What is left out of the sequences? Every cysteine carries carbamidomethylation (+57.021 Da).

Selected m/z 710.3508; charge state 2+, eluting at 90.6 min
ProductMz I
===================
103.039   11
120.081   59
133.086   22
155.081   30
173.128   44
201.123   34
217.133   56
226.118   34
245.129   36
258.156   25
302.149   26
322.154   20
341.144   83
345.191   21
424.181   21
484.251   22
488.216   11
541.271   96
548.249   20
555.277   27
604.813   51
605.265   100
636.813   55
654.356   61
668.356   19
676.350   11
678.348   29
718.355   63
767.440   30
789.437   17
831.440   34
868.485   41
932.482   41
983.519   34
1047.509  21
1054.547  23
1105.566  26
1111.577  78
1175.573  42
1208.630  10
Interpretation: FPGADTLLGPEM(+15.99)R (0.99)
Chemical formula: C62H98N16O20S
Precursor mass error: +0.5 ppm
Matched intensity: 83%
Observed mass: 1418.687 Da
Fragment assignments:
ion	m/z
immonium F	120.08
a2	217.13
internal PGA	226.12
b2	245.13
y2-CH4SO	258.16
b3	302.15
y2	322.15
internal PGAD	341.14
y4-CH4SO	484.25
b5	488.22
y5-CH4SO	541.27
y4	548.25
internal PGADTL	555.28
y12-CH4SO++	604.81
y5	605.27
y12++	636.81
y6-CH4SO	654.36
precursor-CH4SO++	678.35
y6	718.36
y7-CH4SO	767.44
y7	831.44
y8-CH4SO	868.49
y8	932.48
y9-CH4SO	983.52
y9	1047.51
y10-CH4SO	1054.55
y11-CH4SO	1111.58
y11	1175.57
y12-CH4SO	1208.63

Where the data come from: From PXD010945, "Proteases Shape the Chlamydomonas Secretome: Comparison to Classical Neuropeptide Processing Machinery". Taxon: Chlamydomonas reinhardtii. Protease for the digest: trypsin. The instrument used was Orbitrap Fusion.